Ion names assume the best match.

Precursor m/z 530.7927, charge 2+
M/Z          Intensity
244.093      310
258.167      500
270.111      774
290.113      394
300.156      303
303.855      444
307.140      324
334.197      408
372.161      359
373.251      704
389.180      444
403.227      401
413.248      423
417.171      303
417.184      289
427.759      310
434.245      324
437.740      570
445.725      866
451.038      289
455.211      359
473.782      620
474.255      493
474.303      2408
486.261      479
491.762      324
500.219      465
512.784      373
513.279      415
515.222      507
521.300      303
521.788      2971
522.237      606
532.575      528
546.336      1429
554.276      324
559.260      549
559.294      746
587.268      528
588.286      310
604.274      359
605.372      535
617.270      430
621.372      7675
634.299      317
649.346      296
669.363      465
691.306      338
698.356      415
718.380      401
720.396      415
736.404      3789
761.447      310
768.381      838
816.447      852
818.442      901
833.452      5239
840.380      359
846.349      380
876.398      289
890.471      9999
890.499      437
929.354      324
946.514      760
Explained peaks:
- y4+, 474.303
- y5+ +F, 621.372
- y6+ +D, 736.404
- y7+ +P, 833.452
- y8+ +G, 890.471
- p-H2O++, 521.788
Proposed peptide: GLGPDFTVVR
Probability: 99%
Modified residues: none
Elemental formula: C48H77N13O14
Mass error: -0.4 ppm
Explained intensity: 54%
Backbone bonds with an ion: 5 of 9
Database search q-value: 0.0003
Organism: Caulobacter vibrioides
Neutral mass: 1059.571 Da
Residues the ladder does not order: G1-L2, T7-R10

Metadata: The sample was sourced from Caulobacter vibrioides NA1000. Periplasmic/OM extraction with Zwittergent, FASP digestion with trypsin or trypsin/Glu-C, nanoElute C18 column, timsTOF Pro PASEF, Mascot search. Protein digestion was performed with trypsin. Mass spectrometer used: timsTOF Pro.